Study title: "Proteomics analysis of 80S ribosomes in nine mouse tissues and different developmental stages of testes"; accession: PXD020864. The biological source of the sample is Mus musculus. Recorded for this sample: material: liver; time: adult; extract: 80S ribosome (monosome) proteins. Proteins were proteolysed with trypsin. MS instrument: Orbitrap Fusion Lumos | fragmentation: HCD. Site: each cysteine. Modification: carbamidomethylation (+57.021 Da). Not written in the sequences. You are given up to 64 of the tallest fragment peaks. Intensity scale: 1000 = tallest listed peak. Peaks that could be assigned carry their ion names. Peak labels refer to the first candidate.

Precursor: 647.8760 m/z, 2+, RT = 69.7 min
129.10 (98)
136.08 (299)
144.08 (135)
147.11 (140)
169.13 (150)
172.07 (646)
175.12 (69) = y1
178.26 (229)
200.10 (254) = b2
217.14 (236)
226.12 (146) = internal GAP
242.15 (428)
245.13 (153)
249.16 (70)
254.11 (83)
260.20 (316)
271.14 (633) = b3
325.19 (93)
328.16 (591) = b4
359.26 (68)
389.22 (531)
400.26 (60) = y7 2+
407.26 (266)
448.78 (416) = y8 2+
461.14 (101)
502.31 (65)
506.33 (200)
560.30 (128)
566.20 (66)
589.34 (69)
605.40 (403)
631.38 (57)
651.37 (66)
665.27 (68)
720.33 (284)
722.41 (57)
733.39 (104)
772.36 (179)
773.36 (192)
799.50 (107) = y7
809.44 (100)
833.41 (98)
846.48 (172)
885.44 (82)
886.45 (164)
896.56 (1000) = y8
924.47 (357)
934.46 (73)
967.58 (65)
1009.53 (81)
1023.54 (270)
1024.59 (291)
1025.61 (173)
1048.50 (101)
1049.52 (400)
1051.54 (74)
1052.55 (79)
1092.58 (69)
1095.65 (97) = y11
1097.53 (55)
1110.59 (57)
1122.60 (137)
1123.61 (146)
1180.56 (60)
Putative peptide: [+43.0058]-GVAGAPPTVTLLR
Chance of being right: 0.85
Not ruled out: anything else - 0.15
PTMs: carbamylation on the N-terminus; Chemical formula: C57H99N17O17; Calculated mass: 1293.7405 Da; Precursor error: -2.3 ppm; Bond coverage: 6 of 12; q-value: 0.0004; Precursor neutral mass: 1293.737 Da; Residues the ladder does not order: G1-V2, P7-L12